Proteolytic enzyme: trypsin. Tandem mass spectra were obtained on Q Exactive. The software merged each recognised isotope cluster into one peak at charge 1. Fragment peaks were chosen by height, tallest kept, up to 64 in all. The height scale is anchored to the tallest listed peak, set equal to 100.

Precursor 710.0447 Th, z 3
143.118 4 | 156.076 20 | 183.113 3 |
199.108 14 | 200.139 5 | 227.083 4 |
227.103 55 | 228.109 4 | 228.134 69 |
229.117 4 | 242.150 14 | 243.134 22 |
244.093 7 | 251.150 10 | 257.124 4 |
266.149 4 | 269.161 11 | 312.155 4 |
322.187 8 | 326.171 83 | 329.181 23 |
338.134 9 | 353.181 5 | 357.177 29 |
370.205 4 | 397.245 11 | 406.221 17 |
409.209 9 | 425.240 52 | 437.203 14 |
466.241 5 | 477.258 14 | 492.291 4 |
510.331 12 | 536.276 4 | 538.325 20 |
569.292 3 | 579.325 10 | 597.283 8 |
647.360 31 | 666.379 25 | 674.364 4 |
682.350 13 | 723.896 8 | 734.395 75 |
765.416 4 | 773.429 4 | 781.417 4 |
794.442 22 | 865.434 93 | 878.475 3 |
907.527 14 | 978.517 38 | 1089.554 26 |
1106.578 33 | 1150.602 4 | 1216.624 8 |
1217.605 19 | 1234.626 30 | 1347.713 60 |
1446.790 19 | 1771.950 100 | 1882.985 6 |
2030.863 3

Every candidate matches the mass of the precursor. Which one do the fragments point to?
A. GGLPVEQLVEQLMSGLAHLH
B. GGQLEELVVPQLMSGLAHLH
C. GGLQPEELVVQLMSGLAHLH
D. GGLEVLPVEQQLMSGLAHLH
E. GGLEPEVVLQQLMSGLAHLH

Best fit: E

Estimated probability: 99%
Fragment assignments: y1+ 156.076, int. EP-CO 199.108, a3+ 200.139, int. EP 227.103, int. EP iso1 228.109, b3+ 228.134, int. EV 229.117, int. LQ 242.150, int. LE 243.134, y2-H2O+ 251.150, int. QQ 257.124, y2+ 269.161, int. LAH 322.187, int. PEV 326.171, a4+ 329.181, b4+ 357.177, y3+ 406.221, int. PEVV 425.240, y4+ 477.258, int. PEVVL 538.325, y6+ 647.360, int. PEVVLQ 666.379, y12++ 674.364, y13++ 723.896, y7+ 734.395, y14++ 773.429, b8+ 781.417, y8+ 865.434, y9+ 978.517, y10-NH3+ 1089.554, y10+ 1106.578, b11+ 1150.602, y11-H2O+ 1216.624, y11-NH3+ 1217.605, y11+ 1234.626, y12+ 1347.713, y13+ 1446.790, y16+ 1771.950, y17-H2O+ 1882.985